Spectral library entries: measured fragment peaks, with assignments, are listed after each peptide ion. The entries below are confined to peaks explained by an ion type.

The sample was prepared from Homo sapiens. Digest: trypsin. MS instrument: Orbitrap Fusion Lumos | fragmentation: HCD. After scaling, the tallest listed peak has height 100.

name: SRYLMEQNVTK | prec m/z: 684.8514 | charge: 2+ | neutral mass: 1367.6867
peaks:
129.102 <77%> y1-18
130.086 <23%> y1-17
136.076 <20%> imm(Y)
147.113 <36%> y1
227.114 <17%> b2-17
230.150 <20%> y2-18
244.141 <17%> b2
248.161 <80%> y2
347.230 <17%> y3
511.741 <19%> b8^2+
520.291 <15%> b4
561.276 <20%> b9^2+
611.801 <13%> b10^2+
651.331 <30%> b5
675.848 <13%> precursor-18^2+
676.344 <29%> precursor-17^2+
780.376 <46%> b6
849.419 <12%> y7
908.433 <44%> b7
1022.475 <100%> b8
1093.549 <47%> a9
1121.543 <52%> b9
1222.594 <20%> b10
END
Confidence: 99%

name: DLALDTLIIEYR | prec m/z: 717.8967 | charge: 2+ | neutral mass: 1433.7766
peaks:
175.119 <13%> y1
201.124 <93%> a2
229.119 <93%> b2
300.157 <99%> b3
338.184 <21%> y2
413.241 <13%> b4
580.311 <32%> y4
693.396 <51%> y5
806.478 <28%> y6
907.528 <64%> y7
1022.557 <100%> y8
1135.640 <54%> y9
1206.677 <19%> y10
END
Confidence: 99%